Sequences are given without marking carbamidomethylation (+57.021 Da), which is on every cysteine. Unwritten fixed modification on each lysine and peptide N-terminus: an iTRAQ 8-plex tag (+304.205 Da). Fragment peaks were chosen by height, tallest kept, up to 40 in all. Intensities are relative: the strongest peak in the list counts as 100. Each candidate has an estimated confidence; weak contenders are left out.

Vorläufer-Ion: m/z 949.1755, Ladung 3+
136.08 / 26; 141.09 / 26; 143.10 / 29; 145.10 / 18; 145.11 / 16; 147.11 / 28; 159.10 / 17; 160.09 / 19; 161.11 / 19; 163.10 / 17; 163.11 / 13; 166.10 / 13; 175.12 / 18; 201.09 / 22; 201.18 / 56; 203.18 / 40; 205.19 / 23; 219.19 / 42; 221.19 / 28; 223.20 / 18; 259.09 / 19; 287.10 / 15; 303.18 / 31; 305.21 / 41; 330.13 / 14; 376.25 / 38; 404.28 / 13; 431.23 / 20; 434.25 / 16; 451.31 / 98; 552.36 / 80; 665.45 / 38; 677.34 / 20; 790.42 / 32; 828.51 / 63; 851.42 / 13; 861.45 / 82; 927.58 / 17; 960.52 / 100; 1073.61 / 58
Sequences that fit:
1) EENLAVIGGGDSAAEEAVYLTK at M+1 (prob. 0.99)
Formula: C110[13C]14H202N30[15N]2O43
Monoisotopic mass: 2843.5014 Da
Share of listed intensity explained: 56%
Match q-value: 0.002
Precursor neutral mass: 2844.505 Da (M+1 peak)
Residues whose order the peaks leave open: E2-N3, G8-A17
Matched peaks:
136.08 / 26 = imm. Y; 141.09 / 26 = none; 143.10 / 29 = none; 145.10 / 18 = none; 145.11 / 16 = none; 147.11 / 28 = none; 159.10 / 17 = none; 160.09 / 19 = none; 161.11 / 19 = none; 163.10 / 17 = none; 163.11 / 13 = none; 166.10 / 13 = none; 175.12 / 18 = none; 201.09 / 22 = internal AE; 201.18 / 56 = none; 203.18 / 40 = none; 205.19 / 23 = none; 219.19 / 42 = none; 221.19 / 28 = none; 223.20 / 18 = none; 259.09 / 19 = internal EE; 287.10 / 15 = none; 303.18 / 31 = none; 305.21 / 41 = whole tag; 330.13 / 14 = internal AEE; 376.25 / 38 = none; 404.28 / 13 = none; 431.23 / 20 = none; 434.25 / 16 = b1; 451.31 / 98 = y1; 552.36 / 80 = y2; 665.45 / 38 = y3; 677.34 / 20 = b3; 790.42 / 32 = b4; 828.51 / 63 = y4; 851.42 / 13 = none; 861.45 / 82 = b5; 927.58 / 17 = y5; 960.52 / 100 = b6; 1073.61 / 58 = b7

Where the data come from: Organism of origin: Microcystis aeruginosa. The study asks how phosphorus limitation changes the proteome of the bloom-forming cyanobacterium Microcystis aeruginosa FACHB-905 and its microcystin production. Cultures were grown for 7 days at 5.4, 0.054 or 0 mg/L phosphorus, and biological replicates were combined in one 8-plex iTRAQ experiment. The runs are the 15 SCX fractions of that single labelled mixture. The sample: strain: FACHB-905; material: cells; medium: BG-11 with varied phosphorus; time: 7 days; mixed conditions: phosphorus 5.4 mg/L (2 replicates), 0.054 mg/L (3 replicates), 0 mg/L (3 replicates); fraction: SCX fraction 7. The protease here was trypsin. The peptide ions were fragmented by HCD; the mass spectrometer was Q Exactive HF.